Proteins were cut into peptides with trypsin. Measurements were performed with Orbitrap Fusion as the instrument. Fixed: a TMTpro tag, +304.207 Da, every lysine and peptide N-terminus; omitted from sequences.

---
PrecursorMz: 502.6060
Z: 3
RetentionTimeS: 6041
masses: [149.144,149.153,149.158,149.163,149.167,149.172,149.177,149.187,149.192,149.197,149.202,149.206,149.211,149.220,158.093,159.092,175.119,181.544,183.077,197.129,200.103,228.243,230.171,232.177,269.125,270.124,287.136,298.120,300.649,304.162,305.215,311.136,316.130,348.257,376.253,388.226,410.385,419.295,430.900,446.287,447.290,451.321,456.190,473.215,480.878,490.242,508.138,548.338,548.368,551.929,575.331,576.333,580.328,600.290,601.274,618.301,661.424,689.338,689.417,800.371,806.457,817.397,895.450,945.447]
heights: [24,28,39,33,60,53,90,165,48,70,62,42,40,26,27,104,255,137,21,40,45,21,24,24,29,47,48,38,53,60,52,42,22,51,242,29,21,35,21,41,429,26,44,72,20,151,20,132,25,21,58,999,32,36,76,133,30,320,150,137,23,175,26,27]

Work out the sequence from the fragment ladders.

The precursor's neutral mass is 1504.796 Da, given m/z 502.6060 and charge 3+.

y ions: C-terminus first, starting mass water plus a proton (19.018):
y1 175.119: +156.101 = R
y2 304.162: +129.043 = E
y3 490.242: +186.080 = W
y4 618.301: +128.059 = Q
y5 689.338: +71.037 = A
y6 817.397: +128.059 = Q
Spacing between the final y ion and MH+: 688.41 = a gap that this step does not resolve

The b-ion series, read from the N-terminus, with a start of 1.007 (one proton):
b1 376.253: +375.246 = A with the terminal +304.21
b2 447.290: +71.037 = A
b3 576.333: +129.043 = E
b4 689.417: +113.084 = L/I

Answer: the peptide is AAELQAQWER, with calculated mass 1504.796 Da. Telling L from I takes more than these masses.

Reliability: 0.99
Peak identities: 158.093 (y(1)-NH3), 159.092 (immonium W), 175.119 (y(1)), 200.103 (internal QA), 287.136 (y(2)-NH3), 298.120 (internal WE-H2O), 300.649 (y(4)-H2O 2+), 304.162 (y(2)), 305.215 (whole tag), 316.130 (internal WE), 348.257 (a(1)), 376.253 (b(1)), 419.295 (a(2)), 447.290 (b(2)), 473.215 (y(3)-NH3), 490.242 (y(3)), 548.338 (a(3)), 576.333 (b(3)), 600.290 (y(4)-H2O), 601.274 (y(4)-NH3), 618.301 (y(4)), 661.424 (a(4)), 689.338 (y(5)), 689.417 (b(4)), 800.371 (y(6)-NH3), 817.397 (y(6))